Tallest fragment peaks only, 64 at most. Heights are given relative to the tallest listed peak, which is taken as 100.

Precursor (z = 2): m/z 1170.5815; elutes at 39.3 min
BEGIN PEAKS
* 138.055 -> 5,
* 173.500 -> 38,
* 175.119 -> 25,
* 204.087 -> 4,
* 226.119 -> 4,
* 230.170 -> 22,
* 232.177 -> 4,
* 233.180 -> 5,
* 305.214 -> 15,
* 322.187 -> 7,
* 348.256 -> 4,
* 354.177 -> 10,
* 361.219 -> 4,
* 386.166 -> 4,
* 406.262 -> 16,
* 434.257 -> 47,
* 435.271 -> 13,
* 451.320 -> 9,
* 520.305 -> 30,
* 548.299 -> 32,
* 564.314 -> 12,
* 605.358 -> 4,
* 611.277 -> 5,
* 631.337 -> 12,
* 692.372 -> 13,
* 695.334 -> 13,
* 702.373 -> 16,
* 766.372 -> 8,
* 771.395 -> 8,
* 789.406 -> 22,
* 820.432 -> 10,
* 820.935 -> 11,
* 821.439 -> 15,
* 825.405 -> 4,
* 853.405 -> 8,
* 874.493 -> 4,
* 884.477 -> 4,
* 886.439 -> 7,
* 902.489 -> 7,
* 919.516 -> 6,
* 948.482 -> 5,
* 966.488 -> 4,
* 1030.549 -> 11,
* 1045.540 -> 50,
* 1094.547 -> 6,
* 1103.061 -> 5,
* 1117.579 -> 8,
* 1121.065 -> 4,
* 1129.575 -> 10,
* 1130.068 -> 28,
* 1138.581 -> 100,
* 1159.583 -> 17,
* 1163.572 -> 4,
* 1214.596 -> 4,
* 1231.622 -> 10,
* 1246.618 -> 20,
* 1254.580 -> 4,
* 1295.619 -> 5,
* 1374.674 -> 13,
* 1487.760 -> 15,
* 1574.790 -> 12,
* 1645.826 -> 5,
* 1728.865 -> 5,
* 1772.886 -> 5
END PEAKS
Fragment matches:
175.119 → y1
322.187 → y2
435.271 → y3
564.314 → y4
692.372 → y5
820.432 → y6
948.482 → y7
1045.540 → y8
1159.583 → y9
1246.618 → y10
1374.674 → y11
1487.760 → y12
1574.790 → y13
1645.826 → y14
434.257 → b1
548.299 → b2
695.334 → b3
766.372 → b4
853.405 → b5
966.488 → b6
1094.547 → b7
1295.619 → b9
1728.865 → y15-CH4SO
631.337 → b3-CH4SO
702.373 → b4-CH4SO
789.406 → b5-CH4SO
902.489 → b6-CH4SO
1030.549 → b7-CH4SO
1117.579 → b8-CH4SO
1163.572 → b8-H2O
1231.622 → b9-CH4SO
406.262 → a1
520.305 → a2
825.405 → a5
1138.581 → parent-CH4SO^2+
226.119 → int. PQ
354.177 → int. PQQ
386.166 → int. QQE
611.277 → int. PQQQE
305.214 → tag ion
What it could be:
* [TMTpro]-ENM[Oxidation]ASLQSNPQQQELFR	very high, 99%
Elemental formula: C92[13C]7H159N27[15N]2O34S; Calculated monoisotopic mass: 2339.1500 Da; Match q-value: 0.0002; Species: Rattus norvegicus; Neutral mass: 2339.148 Da; Order not shown by the fragments: none

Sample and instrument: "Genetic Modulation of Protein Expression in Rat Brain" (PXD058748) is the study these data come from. Source organism: Rattus norvegicus. Sample details: material: whole brain. Enzyme: trypsin. The instrument was Orbitrap Fusion, and the fragmentation method was HCD.